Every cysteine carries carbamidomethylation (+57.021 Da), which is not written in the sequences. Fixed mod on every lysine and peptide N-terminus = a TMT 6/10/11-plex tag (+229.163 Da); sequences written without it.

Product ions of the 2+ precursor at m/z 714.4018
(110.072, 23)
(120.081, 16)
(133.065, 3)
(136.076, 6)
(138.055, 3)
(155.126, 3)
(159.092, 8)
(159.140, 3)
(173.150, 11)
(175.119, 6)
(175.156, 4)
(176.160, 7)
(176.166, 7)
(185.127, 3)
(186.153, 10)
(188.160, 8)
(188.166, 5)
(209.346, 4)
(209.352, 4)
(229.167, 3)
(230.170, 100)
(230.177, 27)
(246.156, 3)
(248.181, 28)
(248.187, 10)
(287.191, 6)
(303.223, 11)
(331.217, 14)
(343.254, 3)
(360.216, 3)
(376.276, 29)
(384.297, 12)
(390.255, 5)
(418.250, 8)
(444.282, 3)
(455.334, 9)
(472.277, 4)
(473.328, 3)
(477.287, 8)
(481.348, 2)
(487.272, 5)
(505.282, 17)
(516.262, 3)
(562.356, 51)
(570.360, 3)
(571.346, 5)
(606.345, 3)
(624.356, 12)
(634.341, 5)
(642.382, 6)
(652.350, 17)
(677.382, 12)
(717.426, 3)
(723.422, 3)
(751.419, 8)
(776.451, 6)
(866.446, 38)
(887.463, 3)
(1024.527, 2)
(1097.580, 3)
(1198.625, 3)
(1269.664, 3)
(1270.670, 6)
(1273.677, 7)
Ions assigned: imm(F) (120.081), imm(W) (159.092), tag ion (230.170), a1 (303.223), b1 (331.217), y1 (376.276), a2 (390.255), b2 (418.250), a3 (477.287), b3-H2O (487.272), b3 (505.282), y2 (562.356), a4 (624.356), b4-H2O (634.341), b4 (652.350), y3 (677.382), a5 (723.422), b5 (751.419), y4 (776.451), b6 (866.446), y7 (1097.580)
Top hit: TSSFVDWK (confident, 99%)
Mods: only the fixed ones
Molecular formula: C61[13C]8H104N12[15N]2O18
Monoisotopic mass: 1426.7862 Da
Mass error: +2.0 ppm
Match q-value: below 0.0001
Protein: AP-1 complex subunit sigma-3 (AP1S3, Q96PC3)
Position in protein: 46-53
Precursor neutral mass: 1426.789 Da
Order not fixed by the main ion series: none

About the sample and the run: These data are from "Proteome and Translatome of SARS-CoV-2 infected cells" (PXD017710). This sample is of Homo sapiens origin. Experimental condition: run type: fraction series; material: cells; fraction: 6. Proteins were cut into peptides with trypsin. Fragmentation: HCD; instrument: Q Exactive HF.